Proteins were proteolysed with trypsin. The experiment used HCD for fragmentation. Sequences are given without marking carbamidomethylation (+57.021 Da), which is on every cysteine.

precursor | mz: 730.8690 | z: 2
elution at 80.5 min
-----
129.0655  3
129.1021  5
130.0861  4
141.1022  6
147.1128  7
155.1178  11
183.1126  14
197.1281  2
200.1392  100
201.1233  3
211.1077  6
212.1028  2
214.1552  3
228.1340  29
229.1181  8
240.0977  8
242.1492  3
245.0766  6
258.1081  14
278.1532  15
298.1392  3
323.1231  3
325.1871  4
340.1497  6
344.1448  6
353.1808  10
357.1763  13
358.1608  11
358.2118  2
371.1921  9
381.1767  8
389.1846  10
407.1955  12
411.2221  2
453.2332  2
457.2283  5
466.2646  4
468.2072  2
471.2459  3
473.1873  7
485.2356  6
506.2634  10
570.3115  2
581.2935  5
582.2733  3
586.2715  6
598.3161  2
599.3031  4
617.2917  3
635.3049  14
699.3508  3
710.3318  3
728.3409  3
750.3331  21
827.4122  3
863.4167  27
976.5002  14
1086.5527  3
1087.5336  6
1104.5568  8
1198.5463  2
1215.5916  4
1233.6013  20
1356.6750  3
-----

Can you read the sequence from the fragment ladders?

The neutral mass is 1459.723 Da for the 2+ precursor at m/z 730.8690.

y ions, from the C-terminus, starting at water plus a proton (19.018):
y1 147.1128: +128.0950 = K
y2 278.1532: +131.0404 = M
y3 407.1955: +129.0423 = E
y4 506.2634: +99.0679 = V
y5 635.3049: +129.0415 = E
y6 750.3331: +115.0282 = D
y7 863.4167: +113.0836 = L/I
y8 976.5002: +113.0835 = L/I
y9 1104.5568: +128.0566 = Q
y10 1233.6013: +129.0445 = E
MH+ exceeds the last y ion by 227.13, corresponding to a gap that fits A + R, or L/I + N, or Q + V (order open)

For the b series, read from the N-terminus and start from a proton (1.007):
b2 228.1340: +227.1267 = a gap that fits A + R, or L/I + N, or Q + V (order open)
b3 357.1763: +129.0423 = E
b4 485.2356: +128.0593 = Q
b5 598.3161: +113.0805 = L/I

Sequence with mass gaps: [gap 227.1267]EQLLDEVEMK. L = Leu or Ile.

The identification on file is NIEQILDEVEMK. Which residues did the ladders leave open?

NI weighs 227.127, for the gap of 227.1267.
Peptide mass: 1459.723 Da (calculated).

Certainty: 0.99
Annotated peaks: 129.1021 [y1-H2O], 130.0861 [y1-NH3], 147.1128 [y1], 200.1392 [a2], 201.1233 [internal LD-CO], 211.1077 [b2-NH3], 214.1552 [internal QI-CO], 228.1340 [b2], 229.1181 [internal LD], 240.0977 [internal EQ-H2O], 242.1492 [internal QI], 245.0766 [internal DE], 258.1081 [internal EQ], 278.1532 [y2], 340.1497 [b3-NH3], 344.1448 [internal DEV], 353.1808 [internal IEQ-H2O], 357.1763 [b3], 358.1608 [internal LDE], 371.1921 [internal IEQ], 389.1846 [y3-H2O], 407.1955 [y3], 457.2283 [internal LDEV], 468.2072 [b4-NH3], 471.2459 [internal ILDE], 473.1873 [internal DEVE], 485.2356 [b4], 506.2634 [y4], 581.2935 [b5-NH3], 598.3161 [b5], 617.2917 [y5-H2O], 635.3049 [y5], 750.3331 [y6], 863.4167 [y7], 976.5002 [y8], 1086.5527 [y9-H2O], 1087.5336 [y9-NH3], 1104.5568 [y9], 1215.5916 [y10-H2O], 1233.6013 [y10]